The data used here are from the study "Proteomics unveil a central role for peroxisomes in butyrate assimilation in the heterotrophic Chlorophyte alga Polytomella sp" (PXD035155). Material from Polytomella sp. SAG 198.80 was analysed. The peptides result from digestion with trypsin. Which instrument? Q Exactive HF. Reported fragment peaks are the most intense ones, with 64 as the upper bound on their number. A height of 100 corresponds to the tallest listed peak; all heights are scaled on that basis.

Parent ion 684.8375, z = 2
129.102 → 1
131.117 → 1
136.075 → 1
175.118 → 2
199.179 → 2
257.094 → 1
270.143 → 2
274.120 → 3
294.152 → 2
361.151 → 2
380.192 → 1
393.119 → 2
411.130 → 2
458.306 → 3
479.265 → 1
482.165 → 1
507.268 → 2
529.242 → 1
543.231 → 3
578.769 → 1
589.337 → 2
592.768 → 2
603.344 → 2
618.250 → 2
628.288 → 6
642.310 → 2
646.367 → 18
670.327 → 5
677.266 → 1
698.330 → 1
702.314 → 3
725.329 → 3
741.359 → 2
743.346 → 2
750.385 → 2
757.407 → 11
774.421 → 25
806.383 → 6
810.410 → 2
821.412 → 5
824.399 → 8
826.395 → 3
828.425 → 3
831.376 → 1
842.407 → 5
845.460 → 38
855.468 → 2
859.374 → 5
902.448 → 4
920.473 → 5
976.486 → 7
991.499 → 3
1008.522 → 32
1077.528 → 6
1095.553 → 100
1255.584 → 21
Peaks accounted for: 1095.553 = y10, 845.460 = y8, 1008.522 = y9, 774.421 = y7, 1255.584 = y11, 646.367 = y6, 274.120 = b2, 991.499 = y9-NH3, 458.306 = y4, 411.130 = int C[Carbamidomethyl]SY, 393.119 = int C[Carbamidomethyl]SY-H2O, 175.118 = y1, 361.151 = b3, 482.165 = int C[Carbamidomethyl]SYA, 136.075 = Imm-Y
Rank 1: IC[Carbamidomethyl]SYAQGMGIIR [0.99]
PTMs: carbamidomethylation on C2
Theoretical neutral mass: 1367.6690 Da
Mass error: -6.2 ppm
Explained intensity: 67%
Cleavages seen: 8 of 11
From protein: phosphogluconate dehydrogenase (NADP(+)-dependent, decarboxylating) (PPAR00522_LOCUS3815, A0A6U0UI60)
Location: 36-47